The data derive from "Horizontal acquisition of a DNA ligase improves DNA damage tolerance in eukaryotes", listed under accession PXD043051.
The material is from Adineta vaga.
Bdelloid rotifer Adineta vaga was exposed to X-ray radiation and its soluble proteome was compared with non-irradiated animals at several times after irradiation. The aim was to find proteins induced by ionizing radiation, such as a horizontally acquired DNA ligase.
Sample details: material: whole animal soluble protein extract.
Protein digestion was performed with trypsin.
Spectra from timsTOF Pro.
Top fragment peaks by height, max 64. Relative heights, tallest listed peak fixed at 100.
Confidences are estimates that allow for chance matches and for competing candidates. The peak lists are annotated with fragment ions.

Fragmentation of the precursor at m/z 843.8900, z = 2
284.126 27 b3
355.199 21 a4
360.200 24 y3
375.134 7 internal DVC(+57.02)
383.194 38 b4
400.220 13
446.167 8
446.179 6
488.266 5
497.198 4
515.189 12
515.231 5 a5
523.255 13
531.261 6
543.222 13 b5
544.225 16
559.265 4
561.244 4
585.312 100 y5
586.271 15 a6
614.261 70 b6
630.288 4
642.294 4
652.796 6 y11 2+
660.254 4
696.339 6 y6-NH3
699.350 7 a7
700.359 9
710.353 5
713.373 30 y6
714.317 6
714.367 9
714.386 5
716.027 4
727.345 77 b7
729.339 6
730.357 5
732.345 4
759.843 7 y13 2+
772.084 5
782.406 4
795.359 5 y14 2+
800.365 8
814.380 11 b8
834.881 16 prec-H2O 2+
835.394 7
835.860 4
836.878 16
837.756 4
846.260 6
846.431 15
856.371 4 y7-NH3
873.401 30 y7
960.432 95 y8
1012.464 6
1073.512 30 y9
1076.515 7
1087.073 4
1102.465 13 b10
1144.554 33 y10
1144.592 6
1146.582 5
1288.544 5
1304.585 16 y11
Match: PADVC(+57.02)AISC(+57.02)QPQGQR (0.99)
Modified residues: carbamidomethylation on C5 and carbamidomethylation on C9
Formula: C67H111N23O24S2
Share of listed intensity explained: 73%
Bonds covered: 11 of 14
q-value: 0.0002
Neutral mass: 1685.765 Da
Termini: one end was not made by the enzyme
Order taken from the database: P11-Q12, G13-R15